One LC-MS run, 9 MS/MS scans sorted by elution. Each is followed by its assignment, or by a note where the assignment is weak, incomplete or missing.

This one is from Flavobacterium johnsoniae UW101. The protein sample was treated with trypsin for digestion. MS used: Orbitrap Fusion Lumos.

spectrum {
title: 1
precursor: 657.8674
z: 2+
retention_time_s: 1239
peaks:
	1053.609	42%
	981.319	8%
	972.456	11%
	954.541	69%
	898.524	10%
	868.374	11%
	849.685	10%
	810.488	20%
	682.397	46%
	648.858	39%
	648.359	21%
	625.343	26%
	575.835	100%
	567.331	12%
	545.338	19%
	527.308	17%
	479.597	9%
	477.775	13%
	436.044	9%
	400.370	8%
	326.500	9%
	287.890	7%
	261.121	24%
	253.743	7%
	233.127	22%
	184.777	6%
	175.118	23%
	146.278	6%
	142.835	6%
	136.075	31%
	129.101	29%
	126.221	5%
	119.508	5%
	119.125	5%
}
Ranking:
- YPVGSKHTGIVR selected as M+1: 99%
Modified residues: none; Calculated monoisotopic mass: 1312.7252 Da; Share of listed intensity explained: 71%; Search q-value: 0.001
Identified fragments:
  175.118 y1
  545.338 y5
  682.397 y6
  810.488 y7
  954.541 y9
  477.775 y9^2
  1053.609 y10
  527.308 y10^2
  575.835 y11^2
  261.121 b2
  233.127 a2
  648.359 prec-H2O^2
  648.858 prec-NH3^2
  136.075 Imm-Y

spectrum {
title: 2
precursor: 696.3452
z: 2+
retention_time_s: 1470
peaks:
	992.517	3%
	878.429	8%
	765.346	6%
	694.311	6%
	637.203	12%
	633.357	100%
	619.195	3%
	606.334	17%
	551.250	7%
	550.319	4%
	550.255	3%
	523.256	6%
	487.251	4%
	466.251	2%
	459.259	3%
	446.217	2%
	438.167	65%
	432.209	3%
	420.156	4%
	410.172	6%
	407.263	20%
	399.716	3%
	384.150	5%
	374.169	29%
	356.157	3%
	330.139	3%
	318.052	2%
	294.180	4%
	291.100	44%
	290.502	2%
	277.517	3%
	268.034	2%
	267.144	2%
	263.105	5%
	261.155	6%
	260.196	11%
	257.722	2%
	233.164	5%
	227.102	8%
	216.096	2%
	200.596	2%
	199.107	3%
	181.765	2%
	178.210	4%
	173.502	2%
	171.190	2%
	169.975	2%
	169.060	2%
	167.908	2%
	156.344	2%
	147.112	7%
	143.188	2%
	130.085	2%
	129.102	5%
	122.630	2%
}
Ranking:
- ANSGAIIAGSSW[Oxidation]NK: 70%
Identified fragments:
  147.112 y1
  261.155 y2
  550.255 y4
  694.311 y6
  765.346 y7
  878.429 y8
  330.139 b4
  129.102 y1-H2O
  130.085 y1-NH3
  374.169 y7-H2O^2
  487.251 y9-H2O^2
  169.060 b2-NH3
  384.150 b5-NH3

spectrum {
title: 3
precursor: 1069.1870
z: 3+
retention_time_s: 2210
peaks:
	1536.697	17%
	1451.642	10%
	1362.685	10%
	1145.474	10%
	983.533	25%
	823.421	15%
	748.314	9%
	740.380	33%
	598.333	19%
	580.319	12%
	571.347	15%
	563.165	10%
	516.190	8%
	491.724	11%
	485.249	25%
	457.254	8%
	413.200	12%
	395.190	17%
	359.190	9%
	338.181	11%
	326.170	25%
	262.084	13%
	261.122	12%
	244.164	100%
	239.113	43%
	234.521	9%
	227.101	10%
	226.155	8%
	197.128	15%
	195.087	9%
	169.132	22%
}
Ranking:
- HTVFIKDSN[Deamidated]GC[Carbamidomethyl]IYPVEVNM[Oxidation]PESVVLDPK selected as M+1: 85%
Modified residues: deamidation on N9, carbamidomethylation on C11 and oxidation on M19; Calculated monoisotopic mass: 3203.5519 Da; Share of listed intensity explained: 73%
Identified fragments:
  244.164 y2
  359.190 y3
  571.347 y5
  983.533 y9
  239.113 b2
  338.181 b3
  485.249 b4
  598.333 b5
  1536.697 b13
  226.155 y2-H2O
  580.319 b5-H2O
  457.254 a4
  169.132 int. PV-CO
  197.128 int. PV
  227.101 int. PE
  261.122 int. YP
  262.084 int. NM[Oxidation]
  326.170 int. PVE
  413.200 int. PESV

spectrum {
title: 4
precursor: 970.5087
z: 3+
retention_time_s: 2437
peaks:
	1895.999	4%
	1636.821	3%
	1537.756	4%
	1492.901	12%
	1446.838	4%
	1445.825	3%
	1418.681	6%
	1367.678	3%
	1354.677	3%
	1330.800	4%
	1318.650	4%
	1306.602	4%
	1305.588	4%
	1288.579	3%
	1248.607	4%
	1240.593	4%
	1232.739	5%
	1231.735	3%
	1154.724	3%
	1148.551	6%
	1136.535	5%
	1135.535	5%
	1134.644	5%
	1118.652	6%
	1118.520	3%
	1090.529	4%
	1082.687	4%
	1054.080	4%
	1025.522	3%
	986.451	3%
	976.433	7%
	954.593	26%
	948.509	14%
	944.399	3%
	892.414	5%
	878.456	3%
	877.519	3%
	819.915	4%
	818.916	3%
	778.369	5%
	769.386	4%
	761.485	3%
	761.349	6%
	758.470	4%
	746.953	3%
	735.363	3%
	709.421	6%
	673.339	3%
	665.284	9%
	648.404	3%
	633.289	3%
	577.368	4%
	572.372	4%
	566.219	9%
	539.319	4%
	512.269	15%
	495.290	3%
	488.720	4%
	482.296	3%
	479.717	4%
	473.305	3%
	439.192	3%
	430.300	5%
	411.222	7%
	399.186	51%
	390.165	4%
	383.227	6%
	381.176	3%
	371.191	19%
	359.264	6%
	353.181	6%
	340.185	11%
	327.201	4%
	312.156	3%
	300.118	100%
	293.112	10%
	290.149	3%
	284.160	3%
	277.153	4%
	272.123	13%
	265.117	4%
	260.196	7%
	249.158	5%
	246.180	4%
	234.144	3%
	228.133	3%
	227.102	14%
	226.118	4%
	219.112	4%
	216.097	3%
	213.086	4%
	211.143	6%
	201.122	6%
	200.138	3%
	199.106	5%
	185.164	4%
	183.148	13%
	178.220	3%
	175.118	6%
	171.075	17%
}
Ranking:
- [Delta:H(2)C(2)]-SGEVIYEPIPESHDVLNKDIAFAVIK: 90%
Modified residues: an acetaldehyde adduct on the N-terminus; Calculated monoisotopic mass: 2908.5222 Da; Share of listed intensity explained: 49%; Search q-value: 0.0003
Identified fragments:
  260.196 y2
  359.264 y3
  430.300 y4
  577.368 y5
  648.404 y6
  761.485 y7
  1118.652 y10
  1231.735 y11
  1330.800 y12
  1445.825 y13
  1895.999 y17
  948.509 y17^2
  171.075 b2
  300.118 b3
  399.186 b4
  512.269 b5
  1240.593 b11
  381.176 b4-H2O
  272.123 a3
  371.191 a4
  290.149 int. AFA
  327.201 int. VLN
  340.185 int. EPI
  390.165 int. YEP
  439.192 int. SHDV
  566.219 int. PESHD
  665.284 int. PESHDV
  1446.838 y13 13C

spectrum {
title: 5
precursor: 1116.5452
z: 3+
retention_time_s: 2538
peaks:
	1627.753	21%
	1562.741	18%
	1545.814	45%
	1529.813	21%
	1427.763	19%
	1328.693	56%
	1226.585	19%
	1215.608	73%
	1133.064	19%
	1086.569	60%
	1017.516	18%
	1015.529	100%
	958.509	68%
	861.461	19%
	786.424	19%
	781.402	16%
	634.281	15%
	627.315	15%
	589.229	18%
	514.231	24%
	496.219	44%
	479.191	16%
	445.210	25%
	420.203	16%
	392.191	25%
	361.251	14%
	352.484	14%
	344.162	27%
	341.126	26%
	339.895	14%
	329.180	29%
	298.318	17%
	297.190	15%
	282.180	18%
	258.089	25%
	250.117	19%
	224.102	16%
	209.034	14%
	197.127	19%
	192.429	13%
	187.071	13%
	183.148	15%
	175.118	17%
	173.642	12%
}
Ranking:
- [Delta:H(2)C(2)]-IGM[Oxidation]TSIFDENGKNIPC[Carbamidomethyl]TVIEAGPC[Carbamidomethyl]VVTQVR: 40%
Identified fragments:
  175.118 y1
  861.461 y7
  958.509 y8
  1015.529 y9
  1086.569 y10
  1215.608 y11
  1328.693 y12
  1427.763 y13
  197.127 b2
  344.162 b3
  445.210 b4
  1562.741 b14
  514.231 b5-H2O
  627.315 b6-H2O
  258.089 int. PC[Carbamidomethyl]
  329.180 int. VTQ

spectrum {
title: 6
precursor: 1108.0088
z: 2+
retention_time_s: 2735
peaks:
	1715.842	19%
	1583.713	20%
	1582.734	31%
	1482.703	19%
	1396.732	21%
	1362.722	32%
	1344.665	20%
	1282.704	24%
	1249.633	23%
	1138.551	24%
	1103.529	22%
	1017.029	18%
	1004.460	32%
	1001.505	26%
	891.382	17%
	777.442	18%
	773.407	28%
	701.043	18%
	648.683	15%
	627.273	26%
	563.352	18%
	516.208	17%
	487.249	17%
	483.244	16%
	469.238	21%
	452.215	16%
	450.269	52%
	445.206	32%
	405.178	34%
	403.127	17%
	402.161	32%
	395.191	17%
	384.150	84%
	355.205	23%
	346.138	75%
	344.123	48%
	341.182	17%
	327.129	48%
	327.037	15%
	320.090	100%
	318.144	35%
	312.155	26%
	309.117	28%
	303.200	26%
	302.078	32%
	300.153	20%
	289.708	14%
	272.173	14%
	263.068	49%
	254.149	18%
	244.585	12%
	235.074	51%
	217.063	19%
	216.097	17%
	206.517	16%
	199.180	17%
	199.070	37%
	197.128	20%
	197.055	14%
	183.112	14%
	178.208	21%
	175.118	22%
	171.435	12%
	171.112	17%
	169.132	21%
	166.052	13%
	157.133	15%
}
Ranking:
- N[Deamidated]M[Oxidation]GITVTDDISNC[Carbamidomethyl]DVLFGVK: 75%
Identified fragments:
  303.200 y3
  450.269 y4
  563.352 y5
  777.442 y7
  1138.551 y10
  1582.734 y14
  263.068 b2
  320.090 b3
  199.070 b2-CH4SO
  302.078 b3-H2O
  516.208 b5-H2O
  235.074 a2
  318.144 int. M[Oxidation]GI

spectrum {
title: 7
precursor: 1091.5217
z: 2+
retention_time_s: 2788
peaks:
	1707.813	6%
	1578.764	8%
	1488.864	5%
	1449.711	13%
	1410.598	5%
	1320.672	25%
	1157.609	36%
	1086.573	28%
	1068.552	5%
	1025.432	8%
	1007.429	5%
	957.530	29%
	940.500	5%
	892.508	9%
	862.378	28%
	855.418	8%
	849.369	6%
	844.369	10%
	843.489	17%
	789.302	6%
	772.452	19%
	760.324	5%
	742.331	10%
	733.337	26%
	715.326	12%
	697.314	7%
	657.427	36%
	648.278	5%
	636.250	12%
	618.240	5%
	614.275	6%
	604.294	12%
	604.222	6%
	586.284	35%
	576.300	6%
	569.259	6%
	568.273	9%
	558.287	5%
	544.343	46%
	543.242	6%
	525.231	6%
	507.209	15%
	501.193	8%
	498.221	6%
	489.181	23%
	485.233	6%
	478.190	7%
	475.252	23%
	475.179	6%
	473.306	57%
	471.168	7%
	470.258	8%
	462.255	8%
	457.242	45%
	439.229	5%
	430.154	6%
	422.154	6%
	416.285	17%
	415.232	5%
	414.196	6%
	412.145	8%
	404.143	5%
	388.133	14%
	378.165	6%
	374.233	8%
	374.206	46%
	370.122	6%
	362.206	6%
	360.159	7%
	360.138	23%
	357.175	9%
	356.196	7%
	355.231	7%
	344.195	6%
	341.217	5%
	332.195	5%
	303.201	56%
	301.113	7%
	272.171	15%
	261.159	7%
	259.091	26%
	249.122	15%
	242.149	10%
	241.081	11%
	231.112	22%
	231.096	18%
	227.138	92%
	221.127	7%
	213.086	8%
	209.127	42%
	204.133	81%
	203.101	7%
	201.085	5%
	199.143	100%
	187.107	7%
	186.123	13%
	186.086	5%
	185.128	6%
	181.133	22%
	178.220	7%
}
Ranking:
- [Acetyl]-ALFTEEEYAENADLAGLVGK: 85%
Modified residues: acetylation on the N-terminus; Calculated monoisotopic mass: 2181.0477 Da; Share of listed intensity explained: 83%; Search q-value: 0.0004
Identified fragments:
  204.133 y2
  303.201 y3
  416.285 y4
  473.306 y5
  544.343 y6
  657.427 y7
  772.452 y8
  843.489 y9
  957.530 y10
  1086.573 y11
  1157.609 y12
  1320.672 y13
  1449.711 y14
  1578.764 y15
  1707.813 y16
  227.138 b2
  374.206 b3
  475.252 b4
  604.294 b5
  733.337 b6
  862.378 b7
  1025.432 b8
  1410.598 b12
  186.123 y2-H2O
  187.107 y2-NH3
  940.500 y10-NH3
  209.127 b2-H2O
  356.196 b3-H2O
  457.242 b4-H2O
  586.284 b5-H2O
  715.326 b6-H2O
  844.369 b7-H2O
  1007.429 b8-H2O
  199.143 a2
  576.300 a5
  185.128 int. LA
  186.086 int. NA
  201.085 int. AE
  203.101 int. TE-CO
  213.086 int. TE-H2O
  221.127 int. FT-CO
  231.096 int. TE
  231.112 int. FT-H2O
  241.081 int. EE-H2O
  242.149 int. LAG
  249.122 int. FT
  259.091 int. EE
  261.159 int. LF
  301.113 int. NAD
  341.217 int. AGLV
  344.195 int. LFT-H2O
  355.231 int. LAGL
  357.175 int. DLAG
  360.138 int. TEE
  362.206 int. LFT
  370.122 int. EEE-H2O
  378.165 int. FTE
  388.133 int. EEE
  404.143 int. EEY-H2O
  414.196 int. NADL
  422.154 int. EEY
  430.154 int. ENAD
  478.190 int. YAEN
  489.181 int. TEEE
  507.209 int. FTEE

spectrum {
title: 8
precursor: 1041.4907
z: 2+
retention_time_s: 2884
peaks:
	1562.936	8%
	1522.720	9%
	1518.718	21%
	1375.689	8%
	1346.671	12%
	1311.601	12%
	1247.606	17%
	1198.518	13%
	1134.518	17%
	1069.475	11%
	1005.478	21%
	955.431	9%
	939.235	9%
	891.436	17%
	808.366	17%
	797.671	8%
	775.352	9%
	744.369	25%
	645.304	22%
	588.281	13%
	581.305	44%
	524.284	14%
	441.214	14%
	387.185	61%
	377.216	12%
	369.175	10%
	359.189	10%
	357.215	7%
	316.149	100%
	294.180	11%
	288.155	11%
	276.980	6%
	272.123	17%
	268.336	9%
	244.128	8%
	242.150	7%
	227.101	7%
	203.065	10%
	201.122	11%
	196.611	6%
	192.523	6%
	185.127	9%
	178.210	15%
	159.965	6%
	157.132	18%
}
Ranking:
- SDIAIN[Deamidated]GVLENFYGFM[Oxidation]FK: 90%
Modified residues: deamidation on N6 and oxidation on M16; Calculated monoisotopic mass: 2080.9816 Da; Share of listed intensity explained: 80%
Identified fragments:
  294.180 y2
  441.214 y3
  588.281 y4
  645.304 y5
  808.366 y6
  955.431 y7
  1069.475 y8
  1198.518 y9
  1311.601 y10
  203.065 b2
  316.149 b3
  387.185 b4
  377.216 y3-CH4SO
  524.284 y4-CH4SO
  581.305 y5-CH4SO
  744.369 y6-CH4SO
  891.436 y7-CH4SO
  1005.478 y8-CH4SO
  1134.518 y9-CH4SO
  1247.606 y10-CH4SO
  1346.671 y11-CH4SO
  1518.718 y13-CH4SO
  369.175 b4-H2O
  288.155 a3
  359.189 a4
  157.132 int. IA-CO
  185.127 int. IA
  272.123 int. N[Deamidated]GV

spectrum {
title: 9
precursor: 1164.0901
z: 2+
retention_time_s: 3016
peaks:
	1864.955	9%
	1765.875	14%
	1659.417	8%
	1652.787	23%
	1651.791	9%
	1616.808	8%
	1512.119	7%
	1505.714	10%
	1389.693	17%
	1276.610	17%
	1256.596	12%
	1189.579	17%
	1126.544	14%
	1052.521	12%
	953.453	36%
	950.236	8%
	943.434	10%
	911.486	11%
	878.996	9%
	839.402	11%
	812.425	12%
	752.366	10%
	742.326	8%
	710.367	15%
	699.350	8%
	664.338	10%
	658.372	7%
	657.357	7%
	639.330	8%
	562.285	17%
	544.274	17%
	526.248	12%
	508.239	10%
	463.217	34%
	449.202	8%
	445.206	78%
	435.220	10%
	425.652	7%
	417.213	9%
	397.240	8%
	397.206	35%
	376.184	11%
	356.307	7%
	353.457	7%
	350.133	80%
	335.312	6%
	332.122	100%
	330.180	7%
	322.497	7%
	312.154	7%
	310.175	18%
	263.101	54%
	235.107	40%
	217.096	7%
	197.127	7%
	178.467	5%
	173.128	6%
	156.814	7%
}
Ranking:
- DFSIVIFDLSHVNEALESYK selected as M+1: 90%
Modified residues: none; Calculated monoisotopic mass: 2325.1529 Da; Share of listed intensity explained: 70%; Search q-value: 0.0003
Identified fragments:
  310.175 y2
  397.206 y3
  526.248 y4
  639.330 y5
  710.367 y6
  953.453 y8
  1052.521 y9
  1189.579 y10
  1276.610 y11
  1389.693 y12
  1651.791 y14
  263.101 b2
  350.133 b3
  463.217 b4
  562.285 b5
  508.239 y4-H2O
  332.122 b3-H2O
  445.206 b4-H2O
  544.274 b5-H2O
  657.357 b6-H2O
  235.107 a2
  435.220 a4
  376.184 int. IFD
  1652.787 y14 13C